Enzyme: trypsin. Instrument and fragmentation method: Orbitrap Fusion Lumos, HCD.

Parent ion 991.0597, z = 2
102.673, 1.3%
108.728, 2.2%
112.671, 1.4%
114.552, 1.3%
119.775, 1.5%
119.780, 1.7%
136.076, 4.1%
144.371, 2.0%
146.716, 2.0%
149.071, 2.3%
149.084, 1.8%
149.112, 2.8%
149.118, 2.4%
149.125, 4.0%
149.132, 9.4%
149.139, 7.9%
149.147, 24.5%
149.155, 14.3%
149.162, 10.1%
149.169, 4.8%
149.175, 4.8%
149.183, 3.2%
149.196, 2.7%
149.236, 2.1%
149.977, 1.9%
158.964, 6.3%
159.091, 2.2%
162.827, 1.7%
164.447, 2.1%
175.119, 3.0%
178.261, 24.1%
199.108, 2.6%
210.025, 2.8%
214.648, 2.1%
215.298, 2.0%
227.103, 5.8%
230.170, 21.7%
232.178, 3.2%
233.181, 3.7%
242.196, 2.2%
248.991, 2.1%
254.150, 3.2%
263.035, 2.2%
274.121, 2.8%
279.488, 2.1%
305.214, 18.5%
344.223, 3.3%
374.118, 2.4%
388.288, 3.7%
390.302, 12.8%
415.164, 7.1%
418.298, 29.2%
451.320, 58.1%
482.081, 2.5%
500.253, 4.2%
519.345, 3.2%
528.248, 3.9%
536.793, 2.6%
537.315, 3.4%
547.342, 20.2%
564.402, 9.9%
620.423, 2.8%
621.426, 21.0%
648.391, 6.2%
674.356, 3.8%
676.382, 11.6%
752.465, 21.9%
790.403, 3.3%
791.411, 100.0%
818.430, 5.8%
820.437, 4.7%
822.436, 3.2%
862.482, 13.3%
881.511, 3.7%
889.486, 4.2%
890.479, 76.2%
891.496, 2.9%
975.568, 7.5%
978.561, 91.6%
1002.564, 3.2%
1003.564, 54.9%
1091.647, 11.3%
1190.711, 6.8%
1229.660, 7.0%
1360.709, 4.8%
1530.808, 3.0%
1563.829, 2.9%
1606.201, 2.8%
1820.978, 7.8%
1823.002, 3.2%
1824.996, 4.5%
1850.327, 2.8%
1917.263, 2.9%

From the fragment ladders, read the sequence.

At charge 2+, a precursor m/z of 991.0597 gives a neutral mass of 1980.105 Da.

y ladder (C-terminus first), start = water + proton (19.018):
y1 451.320: +432.302 = K(+304.21)
y2 564.402: +113.082 = L/I
y3 621.426: +57.024 = G
y4 752.465: +131.039 = M
y5 881.511: +129.046 = E
y6 978.561: +97.050 = P
y7 1091.647: +113.086 = L/I
y8 1190.711: +99.064 = V
y? 1563.829: +373.118 = a gap (residues unknown)
MH+ minus the last y ion: 417.28 = L/I with the terminal +304.21

b ladder, starting at 1.007 for a proton, read from the N-terminus:
b1 418.298: +417.291 = L/I with the terminal +304.21
b2 547.342: +129.044 = E
b3 676.382: +129.040 = E
b4 791.411: +115.029 = D
b5 890.479: +99.068 = V
b6 1003.564: +113.085 = L/I
b8 1229.660: +226.096 = tentatively E + P, order unknown
b9 1360.709: +131.049 = M
b11 1530.808: +170.099 = tentatively A + V, or G + L/I, order unknown
From the final b ion to the whole peptide (MH+ minus water): 432.29 = K(+304.21)

Record: peptide [TMTpro]-LEEDVLPEMGIK[TMTpro], matched; mass 1980.110 Da, calculated. The masses do not tell L from I, so that choice is not read from the ladders.

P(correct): 99%
Fragment assignments:
451.32 → y1
564.40 → y2
621.43 → y3
752.47 → y4
881.51 → y5
978.56 → y6
1091.65 → y7
1190.71 → y8
1563.83 → y11
418.30 → b1
547.34 → b2
676.38 → b3
791.41 → b4
890.48 → b5
1003.56 → b6
1229.66 → b8
1360.71 → b9
1530.81 → b11
390.30 → a1
519.35 → a2
648.39 → a3
862.48 → a5
975.57 → a6
199.11 → PE-CO internal
227.10 → PE internal
374.12 → EED internal
415.16 → PEMG internal
528.25 → PEMGI internal
305.21 → intact tag